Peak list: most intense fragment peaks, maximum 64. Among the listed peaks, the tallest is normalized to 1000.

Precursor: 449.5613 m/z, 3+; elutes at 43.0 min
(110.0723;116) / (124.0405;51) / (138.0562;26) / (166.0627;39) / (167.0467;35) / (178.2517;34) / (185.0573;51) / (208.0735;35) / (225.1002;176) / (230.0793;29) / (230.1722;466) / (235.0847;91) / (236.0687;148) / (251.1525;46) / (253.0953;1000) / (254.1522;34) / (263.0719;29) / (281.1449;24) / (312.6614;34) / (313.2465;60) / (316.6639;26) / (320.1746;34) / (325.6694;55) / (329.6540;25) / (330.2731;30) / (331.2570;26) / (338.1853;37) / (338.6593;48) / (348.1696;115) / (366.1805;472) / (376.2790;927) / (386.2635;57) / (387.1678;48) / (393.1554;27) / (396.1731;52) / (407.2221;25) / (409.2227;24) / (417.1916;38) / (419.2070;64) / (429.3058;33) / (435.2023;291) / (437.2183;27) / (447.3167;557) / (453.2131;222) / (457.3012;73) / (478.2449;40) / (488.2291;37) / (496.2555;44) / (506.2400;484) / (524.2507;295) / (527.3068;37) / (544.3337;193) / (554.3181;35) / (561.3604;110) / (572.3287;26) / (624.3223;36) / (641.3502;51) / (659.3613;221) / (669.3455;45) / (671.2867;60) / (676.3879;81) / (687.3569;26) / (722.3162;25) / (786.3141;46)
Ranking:
1. DHLSAM[Oxidation]DNAK[TMT6plex] (secure)
Mods: oxidation on M6 and a TMT 6/10/11-plex tag on K10
Chemical formula: C52[13C]4H92N15[15N]O20S
Explained intensity: 80%
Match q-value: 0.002
Protein: Transposase (Dhaf_4711, B8FXV5)
Order not fixed by the main ion series: D1-H2
Peak labels: {"y1": 376.28, "y2": 447.32, "y3": 561.36, "y4": 676.39, "b2": 253.10, "b3": 366.18, "b4": 453.21, "b5": 524.25, "b6": 671.29, "b7": 786.31, "y2-18": 429.31, "y3-17": 544.33, "y4-17": 659.36, "b2-18": 235.08, "b3-18": 348.17, "b4-18": 435.20, "b5-18": 506.24, "b7-64": 722.32, "a2": 225.10, "a3": 338.19, "a5": 496.26, "internal DN": 230.08, "internal HL": 251.15, "internal M[Oxidation]D": 263.07, "internal HLSA": 409.22, "imm. H": 110.07, "whole tag": 230.17}

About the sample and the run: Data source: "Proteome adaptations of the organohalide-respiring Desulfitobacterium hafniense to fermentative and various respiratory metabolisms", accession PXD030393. Sample: Desulfitobacterium hafniense DCB-2. Recorded for this sample: strain: DCB-2; material: cells; extract: OFF-Gel peptide fraction; fraction: 04. The protease used was trypsin. Spectra were recorded on Orbitrap Fusion Lumos using HCD fragmentation.